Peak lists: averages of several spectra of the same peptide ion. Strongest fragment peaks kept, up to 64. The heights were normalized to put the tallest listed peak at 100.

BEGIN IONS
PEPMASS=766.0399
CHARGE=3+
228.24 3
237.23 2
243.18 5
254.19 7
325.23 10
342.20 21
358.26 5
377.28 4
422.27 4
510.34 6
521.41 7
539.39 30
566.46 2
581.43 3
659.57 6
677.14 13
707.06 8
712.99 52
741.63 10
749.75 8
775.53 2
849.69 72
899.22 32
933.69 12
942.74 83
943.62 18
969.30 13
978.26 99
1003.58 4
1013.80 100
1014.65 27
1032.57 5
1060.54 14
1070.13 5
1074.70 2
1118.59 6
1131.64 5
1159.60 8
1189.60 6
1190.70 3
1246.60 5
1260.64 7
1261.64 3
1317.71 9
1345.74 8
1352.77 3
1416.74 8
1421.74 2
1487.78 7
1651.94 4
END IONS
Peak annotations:
- y(4), 539.39
- y(11), 1352.77
- y(11)^2, 677.14
- y(12)^2 +E, 741.63
- y(14)^2 +SE, 849.69
- y(15)^2 +V, 899.22
- y(16)^2 +S, 942.74
- y(17)^2 +A, 978.26
- y(18)^2 +A, 1013.80
- b(4), 342.20
- y(3)-18, 358.26
- y(4)-18, 521.41
- y(16)-18^2, 933.69
- b(3)-17, 254.19
- b(4)-17, 325.23
- b(7)-18, 581.43
- a(3), 243.18
- y(17)-18^2 or y(17)-17^2, 969.30
Top hit: AAQAASVSEESRDVEQVYTQK
Estimated probability: 90%
Also possible: none
PTMs: none; Elemental formula: C95H154N28O38; Theoretical neutral mass: 2295.0979 Da; Intensity explained: 67%; Order not fixed by the main ion series: A1-Q3, S8-E9, S11-V17, Y18-K21

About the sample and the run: Taxon: Zea mays. Fragmentation = HCD. Fragment m/z values are accurate only to about 0.5.